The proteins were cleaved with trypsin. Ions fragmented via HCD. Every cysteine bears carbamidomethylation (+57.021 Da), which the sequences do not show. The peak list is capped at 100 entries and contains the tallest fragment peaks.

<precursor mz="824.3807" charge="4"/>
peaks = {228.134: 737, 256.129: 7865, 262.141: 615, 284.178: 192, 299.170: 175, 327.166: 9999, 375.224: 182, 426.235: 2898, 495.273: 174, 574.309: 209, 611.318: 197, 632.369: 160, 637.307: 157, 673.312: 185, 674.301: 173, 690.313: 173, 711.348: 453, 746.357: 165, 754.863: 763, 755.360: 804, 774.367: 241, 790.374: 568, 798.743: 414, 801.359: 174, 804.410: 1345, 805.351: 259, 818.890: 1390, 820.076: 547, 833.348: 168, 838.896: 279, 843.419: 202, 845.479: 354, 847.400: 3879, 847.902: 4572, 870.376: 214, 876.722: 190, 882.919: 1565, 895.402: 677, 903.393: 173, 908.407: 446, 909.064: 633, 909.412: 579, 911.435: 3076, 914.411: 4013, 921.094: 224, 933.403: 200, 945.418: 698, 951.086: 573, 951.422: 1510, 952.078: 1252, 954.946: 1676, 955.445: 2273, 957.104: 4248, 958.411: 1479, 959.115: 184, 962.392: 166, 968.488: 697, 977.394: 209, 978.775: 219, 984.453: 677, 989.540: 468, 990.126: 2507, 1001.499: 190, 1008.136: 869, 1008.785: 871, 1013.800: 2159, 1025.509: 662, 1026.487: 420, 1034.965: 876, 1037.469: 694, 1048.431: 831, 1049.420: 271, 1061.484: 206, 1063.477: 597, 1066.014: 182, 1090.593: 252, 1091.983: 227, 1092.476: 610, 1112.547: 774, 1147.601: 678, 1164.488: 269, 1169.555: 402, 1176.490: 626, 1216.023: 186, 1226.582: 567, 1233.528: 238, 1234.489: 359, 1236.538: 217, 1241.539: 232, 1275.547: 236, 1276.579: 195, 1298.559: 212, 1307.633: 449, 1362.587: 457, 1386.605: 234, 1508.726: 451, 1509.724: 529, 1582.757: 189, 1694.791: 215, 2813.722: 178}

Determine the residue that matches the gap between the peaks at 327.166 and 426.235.
The residue mass of valine (V) is 99.068, which matches the gap of 99.069.

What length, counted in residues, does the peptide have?
37 residues.

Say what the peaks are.
262.141 [y2 +DK], 375.224 [y3 +L], 632.369 [y6 +SGL], 845.479 [y8 +GR], 989.540 [y10 +GS], 495.273 [y10++], 1090.593 [y11 +T], 1147.601 [y12 +G], 574.309 [y12++], 1307.633 [y13 +C], 711.348 [y14++ +N], 1508.726 [y15 +S], 754.863 [y15++], 790.374 [y16++ +A], 818.890 [y17++ +G], 847.400 [y18++ +G], 882.919 [y19++ +A], 911.435 [y20++ +G], 954.946 [y21++ +S], 1034.965 [y22++ +C], 690.313 [y22+++], 1063.477 [y23++ +G], 1091.983 [y24++ +G], 895.402 [y30+++], 914.411 [y31+++ +G], 957.104 [y32+++ +Q], 990.126 [y33+++ +V], 1013.800 [y34+++ +A], 1037.469 [y35+++ +A], 256.129 [b3 +(+42.01)-AAA], 327.166 [b4 +A], 426.235 [b5 +V], 611.318 [b7 +QG], 968.488 [b11], 1025.509 [b12 +G], 1112.547 [b13 +S], 1169.555 [b14 +G], 1226.582 [b15 +G], 1386.605 [b16 +C], 801.359 [b19++ +SGA], 746.357 [y15-NH3++], 838.896 [y18-NH3++], 1362.587 [y31-NH3++], 228.134 [a3], 299.170 [a4], 755.360 [y15++ 13C], 847.902 [y18++ 13C], 955.445 [y21++ 13C], 1509.724 [y15 13C]

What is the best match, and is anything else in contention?
(+42.01)-AAAAVQGGRSGGSGGCSGAGGASNCGTGSGRSGLLDK
Chance of being right: 99%

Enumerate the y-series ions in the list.
y2, y3, y6, y8, y10, y11, y12, y13, y14, y15, y16, y17, y18, y19, y20, y21, y22, y23, y24, y30, y31, y32, y33, y34 and y35.

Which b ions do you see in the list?
b3, b4, b5, b7, b11, b12, b13, b14, b15, b16 and b19.

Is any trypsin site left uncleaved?
2, namely after R9 and R31.

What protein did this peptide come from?
Signal peptidase complex subunit 2 (SPCS2, Q15005), residues 2 to 38.